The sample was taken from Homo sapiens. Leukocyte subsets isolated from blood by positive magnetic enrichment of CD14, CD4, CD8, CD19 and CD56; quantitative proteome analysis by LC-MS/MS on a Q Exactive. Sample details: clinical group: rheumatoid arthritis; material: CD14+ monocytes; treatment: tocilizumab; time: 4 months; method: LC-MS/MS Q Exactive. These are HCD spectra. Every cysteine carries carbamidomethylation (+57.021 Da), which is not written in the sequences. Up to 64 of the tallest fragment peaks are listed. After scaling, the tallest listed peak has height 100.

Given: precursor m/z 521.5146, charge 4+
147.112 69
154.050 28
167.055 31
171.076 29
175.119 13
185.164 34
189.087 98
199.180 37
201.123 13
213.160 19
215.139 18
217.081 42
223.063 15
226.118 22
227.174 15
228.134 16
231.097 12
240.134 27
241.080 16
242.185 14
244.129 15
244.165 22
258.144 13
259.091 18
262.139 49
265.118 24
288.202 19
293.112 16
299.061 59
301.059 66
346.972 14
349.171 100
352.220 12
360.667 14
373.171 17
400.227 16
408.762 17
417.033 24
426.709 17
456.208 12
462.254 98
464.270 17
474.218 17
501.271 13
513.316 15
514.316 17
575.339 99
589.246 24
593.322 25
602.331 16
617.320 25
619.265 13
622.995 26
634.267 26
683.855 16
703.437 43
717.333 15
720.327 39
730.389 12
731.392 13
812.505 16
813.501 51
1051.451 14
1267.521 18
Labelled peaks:
y3	349.171
y5	575.339
y4	462.254
a2	189.087
y1	147.112
y2	262.139
y6	703.437
b2	217.081
internal LL-CO	199.180
internal EK-H2O	240.134
y15+++	622.995
b10++	634.267
y10-H2O++	593.322
b5	589.246
internal YE-CO	265.118
internal EE	259.091
b10	1267.521
y7++	408.762
internal KED	373.171
b4	474.218
y10++	602.331
internal EE-H2O	241.080
y11++	683.855
internal YE	293.112
internal LL	227.174
y2-H2O	244.129
b6	717.333
internal IK	242.185
internal LS	201.123
internal EK	258.144
b4-H2O	456.208
y6++	352.220
internal EE-CO	231.097
Interpretation: SEKEDKYEEEIKLLSDK
Conf.: high
Competing matches: none close
Intensity explained: 60%; Bonds covered: 12 of 16; Species: Homo sapiens